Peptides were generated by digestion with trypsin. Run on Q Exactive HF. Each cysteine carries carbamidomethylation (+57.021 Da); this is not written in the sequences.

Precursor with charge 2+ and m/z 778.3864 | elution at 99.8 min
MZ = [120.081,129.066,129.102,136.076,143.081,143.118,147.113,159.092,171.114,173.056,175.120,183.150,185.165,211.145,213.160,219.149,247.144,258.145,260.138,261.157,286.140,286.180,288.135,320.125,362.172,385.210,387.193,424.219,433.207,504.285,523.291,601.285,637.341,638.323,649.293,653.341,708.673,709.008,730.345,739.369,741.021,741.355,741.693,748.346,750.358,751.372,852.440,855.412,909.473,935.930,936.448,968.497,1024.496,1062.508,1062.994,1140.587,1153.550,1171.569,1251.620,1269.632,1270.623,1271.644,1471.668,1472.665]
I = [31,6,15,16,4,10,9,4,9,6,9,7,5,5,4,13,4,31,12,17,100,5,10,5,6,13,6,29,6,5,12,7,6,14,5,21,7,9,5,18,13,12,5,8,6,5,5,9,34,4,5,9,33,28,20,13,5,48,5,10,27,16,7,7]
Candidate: DGIVFDGLTDVYNK
Certainty: 0.99
Also possible: none
Calculated monoisotopic mass: 1554.7566 Da
Precursor error: +1.1 ppm
Backbone bonds with an ion: 12 of 13
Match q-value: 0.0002
Neutral mass: 1554.758 Da
Order not shown by the fragments: D1-G2
Fragment matches: 120.08 is immonium F; 129.10 is y1-H2O; 136.08 is immonium Y; 143.12 is internal-GI-CO; 147.11 is y1; 171.11 is internal-GI; 173.06 is b2; 185.17 is internal-IV-CO; 213.16 is internal-IV; 219.15 is internal-VF-CO; 247.14 is internal-VF; 258.15 is a3; 261.16 is y2; 286.14 is b3; 320.13 is internal-FDG; 362.17 is internal-VFD; 385.21 is b4; 424.22 is y3; 433.21 is internal-FDGL; 523.29 is y4; 638.32 is y5; 739.37 is y6; 852.44 is y7; 909.47 is y8; 1024.50 is y9; 1153.55 is y10-H2O; 1171.57 is y10; 1270.62 is y11